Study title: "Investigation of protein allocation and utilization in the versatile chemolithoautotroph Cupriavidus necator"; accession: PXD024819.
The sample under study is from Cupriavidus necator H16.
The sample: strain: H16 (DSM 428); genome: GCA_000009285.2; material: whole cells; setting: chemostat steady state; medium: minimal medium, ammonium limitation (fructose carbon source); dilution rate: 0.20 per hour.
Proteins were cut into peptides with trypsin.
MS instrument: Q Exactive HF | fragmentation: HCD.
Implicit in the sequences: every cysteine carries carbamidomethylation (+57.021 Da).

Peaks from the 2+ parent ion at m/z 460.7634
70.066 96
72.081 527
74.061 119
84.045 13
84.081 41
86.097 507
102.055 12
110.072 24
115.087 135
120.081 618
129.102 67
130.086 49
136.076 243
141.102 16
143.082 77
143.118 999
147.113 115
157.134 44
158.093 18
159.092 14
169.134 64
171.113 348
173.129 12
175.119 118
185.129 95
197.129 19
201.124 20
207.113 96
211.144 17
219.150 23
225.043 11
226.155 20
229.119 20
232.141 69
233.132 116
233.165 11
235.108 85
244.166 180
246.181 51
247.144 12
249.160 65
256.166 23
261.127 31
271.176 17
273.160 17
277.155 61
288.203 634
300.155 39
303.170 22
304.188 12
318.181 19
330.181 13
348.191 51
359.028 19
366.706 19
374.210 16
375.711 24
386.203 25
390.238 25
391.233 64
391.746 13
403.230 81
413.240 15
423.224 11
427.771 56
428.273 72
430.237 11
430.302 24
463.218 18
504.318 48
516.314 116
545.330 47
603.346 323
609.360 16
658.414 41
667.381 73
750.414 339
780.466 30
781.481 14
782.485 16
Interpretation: AVFSIDIR - high, 99%
Modified residues: none
Molecular formula: C42H69N11O12
Theoretical neutral mass: 919.5127 Da
Explained intensity: 66%
Protein: Acetylornithine deacetylase/succinyl-diaminopimelate desuccinylase deacylase (H16_A3589, Q0K5S4)
Position in protein: 287-294
Organism: Cupriavidus necator
Fragment matches: 72.081 immonium V; 86.097 immonium L/I; 120.081 immonium F; 143.118 a2+; 158.093 y1-NH3+; 171.113 b2+; 173.129 SI-CO internal; 175.119 y1+; 201.124 SI internal; 207.113 FS-CO internal; 219.150 VF-CO internal; 229.119 ID internal; 235.108 FS internal; 247.144 VF internal; 271.176 y2-NH3+; 288.203 y2+; 318.181 b3+; 330.181 FSI-H2O internal; 348.191 FSI internal; 366.706 y6-H2O++; 375.711 y6++; 386.203 y3-NH3+; 403.230 y3+; 463.218 FSID internal; 516.314 y4+; 603.346 y5+; 750.414 y6+